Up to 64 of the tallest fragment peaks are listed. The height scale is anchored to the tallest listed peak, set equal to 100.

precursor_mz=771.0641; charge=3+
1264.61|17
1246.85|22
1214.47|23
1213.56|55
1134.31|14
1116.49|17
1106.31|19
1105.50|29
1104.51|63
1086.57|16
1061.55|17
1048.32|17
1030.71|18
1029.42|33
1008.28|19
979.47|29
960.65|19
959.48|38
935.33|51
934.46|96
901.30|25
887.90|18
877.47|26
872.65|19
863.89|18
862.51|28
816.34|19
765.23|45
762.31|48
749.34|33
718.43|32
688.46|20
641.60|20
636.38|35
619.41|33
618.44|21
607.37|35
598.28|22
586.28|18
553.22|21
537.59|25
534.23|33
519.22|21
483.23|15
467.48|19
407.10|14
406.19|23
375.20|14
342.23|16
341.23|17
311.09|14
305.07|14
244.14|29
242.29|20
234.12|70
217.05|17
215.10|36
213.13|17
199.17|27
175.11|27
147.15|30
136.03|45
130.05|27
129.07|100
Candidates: {"QGHTLVLLDTEGLGDVEKGDSK": "firm, 99%"}
Theoretical neutral mass: 2310.1703 Da | Precursor error: +0.1 ppm | Intensity explained: 51% | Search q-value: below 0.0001 | Precursor neutral mass: 2310.170 Da
Identified fragments:
mz,ion
129.07,y1-H2O
147.15,y1
175.11,y3 2+
217.05,y2-NH3
234.12,y2
305.07,b3-H2O
375.20,b7 2+
406.19,y4
519.22,b5-H2O
534.23,y5
636.38,b6
749.34,b7
762.31,y7
765.23,precursor-H2O 3+
862.51,b8
877.47,y8
887.90,y17 2+
934.46,y9
935.33,y9 M+1
959.48,b9-H2O
960.65,b9-H2O M+1
1030.71,b20-H2O 2+
1061.55,b10-NH3
1104.51,y11
1105.50,y11 M+1
1264.61,b12

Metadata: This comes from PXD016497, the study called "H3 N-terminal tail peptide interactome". Sample species: Xenopus laevis. The sample: material: egg extract; extract: biotinylated H3.3 N-terminal tail peptide pull-down, streptavidin beads. Protease for the digest: trypsin. Fragment spectra were generated by HCD and measured on Orbitrap Fusion. Low-resolution MS/MS; allow 0.5 m/z on fragment masses.